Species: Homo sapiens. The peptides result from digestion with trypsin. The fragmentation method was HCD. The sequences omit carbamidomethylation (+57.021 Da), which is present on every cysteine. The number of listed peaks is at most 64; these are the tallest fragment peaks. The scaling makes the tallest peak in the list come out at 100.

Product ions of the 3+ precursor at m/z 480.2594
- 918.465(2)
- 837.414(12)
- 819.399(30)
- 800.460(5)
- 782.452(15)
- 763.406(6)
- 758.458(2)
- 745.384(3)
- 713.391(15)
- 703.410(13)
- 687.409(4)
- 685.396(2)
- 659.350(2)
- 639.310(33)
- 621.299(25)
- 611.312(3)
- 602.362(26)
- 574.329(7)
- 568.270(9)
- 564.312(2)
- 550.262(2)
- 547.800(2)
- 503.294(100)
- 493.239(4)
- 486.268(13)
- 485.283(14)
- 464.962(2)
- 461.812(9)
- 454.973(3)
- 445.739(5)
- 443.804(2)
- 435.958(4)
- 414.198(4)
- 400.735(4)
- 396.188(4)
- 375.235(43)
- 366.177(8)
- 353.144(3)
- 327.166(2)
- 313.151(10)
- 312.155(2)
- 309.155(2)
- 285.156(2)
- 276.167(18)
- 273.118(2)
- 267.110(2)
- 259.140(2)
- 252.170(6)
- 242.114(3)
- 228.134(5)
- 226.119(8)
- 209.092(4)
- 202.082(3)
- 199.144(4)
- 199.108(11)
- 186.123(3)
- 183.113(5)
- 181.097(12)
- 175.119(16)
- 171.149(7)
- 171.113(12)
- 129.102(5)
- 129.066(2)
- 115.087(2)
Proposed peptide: TPQPSGAPTVQVTR
Probability: 98%
Formula: C61H103N19O21 | Calculated mass: 1437.7576 Da | Backbone bonds with an ion: 10 of 13 | Protein match: Neurogenin-3 (NEUROG3, Q9Y4Z2) | Order not shown by the fragments: T1-P2, P4-G6
Fragment ions: 129.066 int(GA), 171.113 a2, 175.119 y1, 181.097 b2-18, 199.108 b2, 226.119 int(PQ), 228.134 int(VQ), 242.114 int(PSG), 259.140 y2-17, 276.167 y2, 309.155 b3-18, 313.151 int(QPS), 327.166 b3, 375.235 y3, 400.735 y7^2, 485.283 y4-18, 486.268 y4-17, 493.239 b5-18, 503.294 y4, 547.800 y11-18^2, 550.262 b6-18, 568.270 b6, 602.362 y5, 611.312 a7, 621.299 b7-18, 639.310 b7, 685.396 y6-18, 703.410 y6, 782.452 y7-18, 800.460 y7, 819.399 b9-18, 837.414 b9, 918.465 b10-18